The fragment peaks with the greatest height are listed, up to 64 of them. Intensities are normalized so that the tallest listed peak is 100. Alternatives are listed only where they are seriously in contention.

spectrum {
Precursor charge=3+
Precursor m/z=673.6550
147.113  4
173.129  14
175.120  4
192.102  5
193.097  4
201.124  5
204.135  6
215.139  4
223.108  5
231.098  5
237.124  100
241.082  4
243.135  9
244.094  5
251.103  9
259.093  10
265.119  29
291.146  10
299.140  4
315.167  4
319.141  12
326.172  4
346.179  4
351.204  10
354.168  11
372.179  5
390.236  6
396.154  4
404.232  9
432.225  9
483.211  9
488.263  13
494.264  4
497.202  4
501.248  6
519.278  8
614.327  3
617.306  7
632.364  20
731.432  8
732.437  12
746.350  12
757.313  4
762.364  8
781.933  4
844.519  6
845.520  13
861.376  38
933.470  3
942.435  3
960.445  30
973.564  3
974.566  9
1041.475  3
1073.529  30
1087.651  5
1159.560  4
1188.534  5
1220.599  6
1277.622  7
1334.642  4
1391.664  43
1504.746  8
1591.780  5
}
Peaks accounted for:
a2	237.124
y13	1391.664
y7	861.376
y8	960.445
y9	1073.529
b2	265.119
SI-CO internal	173.129
y4	488.263
y6	746.350
GGGF internal	319.141
y3	351.204
EE internal	259.093
YS internal	251.103
y14	1504.746
y5	617.306
y11	1277.622
y10	1220.599
y2	204.135
YS-CO internal	223.108
y15	1591.780
EE-CO internal	231.098
SI internal	201.124
SIGG internal	315.167
y12	1334.642
EE-H2O internal	241.082
b4-H2O	497.202
y1	147.113
EEH internal	396.154
y8-H2O	942.435
Match: TYYSIGGGFIVDEEHFGK (confidence 0.99)
Formula: C94H131N21O29
Calculated monoisotopic mass: 2017.9422 Da
Explained intensity: 65%
Cleavages seen: 16 of 17
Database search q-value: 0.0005
Order not shown by the fragments: T1-Y2

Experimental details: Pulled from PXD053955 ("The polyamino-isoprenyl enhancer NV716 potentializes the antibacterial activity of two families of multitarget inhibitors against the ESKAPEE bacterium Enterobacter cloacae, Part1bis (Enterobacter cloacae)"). Species of origin: Enterobacter cloacae. Sample conditions: strain: ATCC 23355; material: cell lysate; extract: streptavidin enrichment of click-labelled proteins. The peptides result from digestion with trypsin. Instrument | Q Exactive Plus. Fragment peaks have been charge-reduced to 1+ wherever their charge could be determined.